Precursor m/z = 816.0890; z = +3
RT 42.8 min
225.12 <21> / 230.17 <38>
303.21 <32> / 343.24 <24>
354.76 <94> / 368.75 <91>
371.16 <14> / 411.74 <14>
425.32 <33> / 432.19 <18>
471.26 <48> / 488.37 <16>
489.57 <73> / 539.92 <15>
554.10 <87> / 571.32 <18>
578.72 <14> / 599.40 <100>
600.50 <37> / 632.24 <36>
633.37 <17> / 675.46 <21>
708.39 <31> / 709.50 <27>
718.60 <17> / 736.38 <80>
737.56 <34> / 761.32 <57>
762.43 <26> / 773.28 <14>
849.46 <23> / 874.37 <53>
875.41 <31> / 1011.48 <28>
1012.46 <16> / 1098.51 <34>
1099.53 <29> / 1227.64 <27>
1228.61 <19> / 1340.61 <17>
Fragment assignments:
303.21  y3 +GAR
432.19  y4 +E
632.24  y6 +AE
761.32  y7 +E
874.37  y8 +L
1011.48  y9 +H
1098.51  y10 +S
1227.64  y11 +E
1340.61  y12 +L
343.24  b1 +(+229.16)-L
471.26  b2 +Q
599.40  b3 +Q
736.38  b4 +H
368.75  b4(2+)
849.46  b5 +I
425.32  b5(2+)
489.57  b6(2+) +Q
554.10  b7(2+) +E
718.60  b10(2+) +LES
571.32  a3
708.39  a4
600.50  b3+i
633.37  y6+i
737.56  b4+i
762.43  y7+i
875.41  y8+i
1012.46  y9+i
1099.53  y10+i
1228.61  y11+i
Possible peptides:
1. (+229.16)-LQQHIQELESHLEAEEGAR | 99%
Mods: a TMT 6/10/11-plex tag on the N-terminus; Formula: C101[13C]4H169N30[15N]O36; Monoisotopic mass: 2445.2451 Da; Bonds covered: 15 of 18; Source protein: Myosin-14 (Myh14, Q6URW6); Species: Mus musculus

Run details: The sample was obtained from Mus musculus. Protein digestion was performed with trypsin. These spectra were measured on Orbitrap Eclipse. Fragment tolerance: 0.5 m/z.